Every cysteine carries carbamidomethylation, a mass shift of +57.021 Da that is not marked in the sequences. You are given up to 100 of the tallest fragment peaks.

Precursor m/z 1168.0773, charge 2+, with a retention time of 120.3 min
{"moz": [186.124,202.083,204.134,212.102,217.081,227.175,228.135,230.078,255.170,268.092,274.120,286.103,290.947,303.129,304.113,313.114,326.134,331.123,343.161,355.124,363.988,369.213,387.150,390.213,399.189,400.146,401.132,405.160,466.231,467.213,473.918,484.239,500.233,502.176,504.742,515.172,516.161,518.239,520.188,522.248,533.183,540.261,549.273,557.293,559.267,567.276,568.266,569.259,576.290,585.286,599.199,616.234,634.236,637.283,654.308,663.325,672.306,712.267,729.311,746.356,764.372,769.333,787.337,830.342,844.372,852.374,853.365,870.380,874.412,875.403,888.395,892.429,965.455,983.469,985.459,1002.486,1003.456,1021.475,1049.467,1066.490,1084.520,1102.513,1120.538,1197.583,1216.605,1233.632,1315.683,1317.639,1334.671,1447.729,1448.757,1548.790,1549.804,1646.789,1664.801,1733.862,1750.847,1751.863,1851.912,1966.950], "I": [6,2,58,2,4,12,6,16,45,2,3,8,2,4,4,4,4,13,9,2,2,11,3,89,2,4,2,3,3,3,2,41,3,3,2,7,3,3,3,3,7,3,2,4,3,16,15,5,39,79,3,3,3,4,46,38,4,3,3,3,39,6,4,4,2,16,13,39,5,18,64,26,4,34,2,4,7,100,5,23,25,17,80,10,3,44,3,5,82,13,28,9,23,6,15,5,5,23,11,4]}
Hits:
#1 (fo)-LINDTSDTLTLVEQTSWWGK [85%]
Chemical formula: C104H159N25O36
Calculated monoisotopic mass: 2334.1380 Da
Intensity explained: 81%
Bonds covered: 16 of 19
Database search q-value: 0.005
Measured neutral mass: 2334.140 Da
Peaks accounted for: 186.12 y2-H2O; 202.08 internal ND-CO; 204.13 y2; 217.08 internal DT; 227.18 a2; 228.14 internal IN; 230.08 internal ND; 255.17 b2; 274.12 internal SW; 286.10 internal DTS-H2O; 304.11 internal DTS; 313.11 internal NDT-H2O; 331.12 internal NDT; 343.16 internal IND; 369.21 b3; 390.21 y3; 405.16 internal TSDT; 466.23 b4-H2O; 467.21 b4-NH3; 484.24 b4; 557.29 a5; 559.27 y4-NH3; 567.28 b5-H2O; 568.27 b5-NH3; 576.29 y4; 585.29 b5; 654.31 b6-H2O; 663.33 y5; 746.36 y6-H2O; 764.37 y6; 769.33 b7-H2O; 787.34 b7; 870.38 b8-H2O; 874.41 y7-H2O; 875.40 y7-NH3; 888.40 b8; 892.43 y7; 983.47 b9-H2O; 1003.46 y8-H2O; 1021.48 y8; 1084.52 b10-H2O; 1102.51 b10; 1120.54 y9; 1216.61 y10-NH3; 1233.63 y10; 1317.64 y11-NH3; 1334.67 y11; 1548.79 y13; 1646.79 y14-NH3; 1750.85 y15; 1851.91 y16; 1966.95 y17

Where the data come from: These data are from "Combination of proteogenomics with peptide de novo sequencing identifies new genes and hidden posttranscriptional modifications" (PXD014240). Origin (species): Sordaria macrospora. Sample conditions: strain: R19027 (wild type); genotype: wild type; genome: PRJNA391581; material: mycelium; time: 7 days; medium: BMM liquid medium; method: trypsin digestion, pH 8. The digesting enzyme was trypsin.